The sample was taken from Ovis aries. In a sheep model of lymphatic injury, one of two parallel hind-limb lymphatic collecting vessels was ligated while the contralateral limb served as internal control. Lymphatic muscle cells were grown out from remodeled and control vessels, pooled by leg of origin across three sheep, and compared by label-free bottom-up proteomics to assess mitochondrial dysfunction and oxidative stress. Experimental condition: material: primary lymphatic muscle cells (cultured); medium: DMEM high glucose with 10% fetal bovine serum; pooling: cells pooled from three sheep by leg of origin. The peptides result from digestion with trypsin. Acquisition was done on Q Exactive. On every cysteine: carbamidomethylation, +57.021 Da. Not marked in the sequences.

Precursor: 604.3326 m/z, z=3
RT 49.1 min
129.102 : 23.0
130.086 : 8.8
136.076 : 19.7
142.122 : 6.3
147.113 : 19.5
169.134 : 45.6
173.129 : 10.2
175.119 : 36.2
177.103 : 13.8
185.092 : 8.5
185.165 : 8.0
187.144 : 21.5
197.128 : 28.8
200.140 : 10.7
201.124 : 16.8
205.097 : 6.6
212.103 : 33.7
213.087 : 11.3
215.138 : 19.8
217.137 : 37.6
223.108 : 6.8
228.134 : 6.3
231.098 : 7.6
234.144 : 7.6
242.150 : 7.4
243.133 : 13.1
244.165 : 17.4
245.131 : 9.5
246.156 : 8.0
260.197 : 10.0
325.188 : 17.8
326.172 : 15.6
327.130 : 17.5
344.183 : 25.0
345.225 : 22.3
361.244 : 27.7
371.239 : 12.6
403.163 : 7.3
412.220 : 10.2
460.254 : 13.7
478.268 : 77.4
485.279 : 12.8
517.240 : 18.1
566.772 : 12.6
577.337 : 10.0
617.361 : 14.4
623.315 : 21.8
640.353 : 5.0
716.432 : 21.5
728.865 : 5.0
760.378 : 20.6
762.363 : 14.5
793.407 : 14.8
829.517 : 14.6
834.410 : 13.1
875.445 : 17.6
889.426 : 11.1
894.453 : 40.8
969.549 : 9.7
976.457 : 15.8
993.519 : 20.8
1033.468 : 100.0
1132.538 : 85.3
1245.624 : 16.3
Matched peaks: 147.113: y1 +K; 260.197: y2 +L; 1033.468: y9; 517.240: y9++; 1132.538: y10 +V; 566.772: y10++; 129.102: y1-H2O; 130.086: y1-NH3; 136.076: Y immonium
Plausible peptides: {"KPLLVQVYGAYGM[+15.9949]DLK": "90%"}
Cleavages seen: 4 of 15 | Observed mass: 1809.976 Da
Apparently also in the isolation window: ITVTSEVPFSK [z=2] - 215.138: b2; 234.144: y2; 478.268: y4; 577.337: y5; 793.407: y7; 894.453: y8